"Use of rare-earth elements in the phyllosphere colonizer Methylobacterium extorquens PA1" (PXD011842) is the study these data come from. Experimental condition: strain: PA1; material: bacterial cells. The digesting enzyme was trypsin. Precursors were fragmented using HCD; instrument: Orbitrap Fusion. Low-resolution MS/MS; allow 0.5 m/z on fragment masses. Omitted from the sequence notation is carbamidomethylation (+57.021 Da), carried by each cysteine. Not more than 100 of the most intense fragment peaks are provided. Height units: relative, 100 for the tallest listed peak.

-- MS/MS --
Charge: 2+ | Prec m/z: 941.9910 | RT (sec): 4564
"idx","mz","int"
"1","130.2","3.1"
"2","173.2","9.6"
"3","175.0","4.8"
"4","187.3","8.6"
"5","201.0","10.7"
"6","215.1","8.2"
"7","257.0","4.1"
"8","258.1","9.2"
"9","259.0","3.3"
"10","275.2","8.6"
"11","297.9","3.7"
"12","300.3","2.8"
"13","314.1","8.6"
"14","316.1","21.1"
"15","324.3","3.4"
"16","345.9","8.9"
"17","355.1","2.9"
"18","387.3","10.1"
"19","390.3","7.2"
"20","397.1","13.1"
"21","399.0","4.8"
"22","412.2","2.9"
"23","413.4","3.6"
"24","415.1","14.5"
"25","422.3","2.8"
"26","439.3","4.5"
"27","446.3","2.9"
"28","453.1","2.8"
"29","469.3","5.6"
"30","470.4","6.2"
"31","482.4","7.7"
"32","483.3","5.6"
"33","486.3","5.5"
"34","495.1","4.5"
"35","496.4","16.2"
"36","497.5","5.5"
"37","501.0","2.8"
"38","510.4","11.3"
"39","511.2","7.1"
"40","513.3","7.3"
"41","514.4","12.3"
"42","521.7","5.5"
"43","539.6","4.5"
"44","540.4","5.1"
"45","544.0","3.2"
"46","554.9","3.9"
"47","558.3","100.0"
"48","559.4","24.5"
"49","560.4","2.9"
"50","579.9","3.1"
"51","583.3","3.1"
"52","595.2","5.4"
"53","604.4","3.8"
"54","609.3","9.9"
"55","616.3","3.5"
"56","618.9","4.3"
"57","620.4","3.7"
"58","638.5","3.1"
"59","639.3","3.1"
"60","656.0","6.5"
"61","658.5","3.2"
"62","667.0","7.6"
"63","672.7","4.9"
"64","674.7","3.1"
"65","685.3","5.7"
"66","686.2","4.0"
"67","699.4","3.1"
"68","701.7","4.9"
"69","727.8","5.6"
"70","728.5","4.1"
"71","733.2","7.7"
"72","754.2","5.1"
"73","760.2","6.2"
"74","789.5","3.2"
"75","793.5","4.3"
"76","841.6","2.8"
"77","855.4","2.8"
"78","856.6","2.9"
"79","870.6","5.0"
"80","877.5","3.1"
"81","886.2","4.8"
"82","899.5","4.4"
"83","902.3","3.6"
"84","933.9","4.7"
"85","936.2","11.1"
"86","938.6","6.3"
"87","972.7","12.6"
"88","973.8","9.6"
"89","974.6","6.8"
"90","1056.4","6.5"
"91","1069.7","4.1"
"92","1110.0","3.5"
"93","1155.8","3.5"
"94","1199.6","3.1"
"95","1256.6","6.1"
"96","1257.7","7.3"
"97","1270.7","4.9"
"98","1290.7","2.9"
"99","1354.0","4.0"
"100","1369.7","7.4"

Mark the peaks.
275.2,y2
390.3,y3
558.3,y5
728.5,y7
972.7,y9
1199.6,y11
1256.6,y12
1369.7,y13
201.0,b2
316.1,b3
415.1,b4
514.4,b5
1155.8,b11
258.1,y2-NH3
397.1,b4-H2O
496.4,b5-H2O
609.3,b6-H2O
173.2,a2
387.3,a4
486.3,a5
497.5,b5-H2O iso1
559.4,y5 iso1
973.8,y9 iso1

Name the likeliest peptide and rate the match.
1. TVDVVLGNLEDAVPADQK | firm